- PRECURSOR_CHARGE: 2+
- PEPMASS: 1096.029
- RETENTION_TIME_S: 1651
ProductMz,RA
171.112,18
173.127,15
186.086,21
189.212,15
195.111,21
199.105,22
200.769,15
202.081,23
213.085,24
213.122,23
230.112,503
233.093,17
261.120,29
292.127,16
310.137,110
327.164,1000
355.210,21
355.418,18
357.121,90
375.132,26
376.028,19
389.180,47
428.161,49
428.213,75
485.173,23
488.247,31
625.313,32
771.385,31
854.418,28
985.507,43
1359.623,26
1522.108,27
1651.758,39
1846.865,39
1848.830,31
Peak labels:
mz,ion
230.112,y2 +PN
327.164,y3 +P
428.213,y4 +T
375.132,b3 +EMN
1359.623,b13
213.085,y2-NH3
310.137,y3-NH3
357.121,b3-H2O
428.161,b4-H2O
485.173,b5-H2O
1846.865,b18-H2O
233.093,a2
171.112,internal TP-CO
186.086,internal NA
195.111,internal PP
199.105,internal TP
292.127,internal AGY
Candidates:
* EMNAGYTLISAAHAGYLTPPN - 0.90
PTMs: none
Molecular formula: C97H147N25O31S
Intensity explained: 81%
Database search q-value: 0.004
Neutral mass: 2190.043 Da
Residues whose order the peaks leave open: E1-N3, A4-H13, A14-L17, P20-N21

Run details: Digestion protease: trypsin. These are HCD spectra.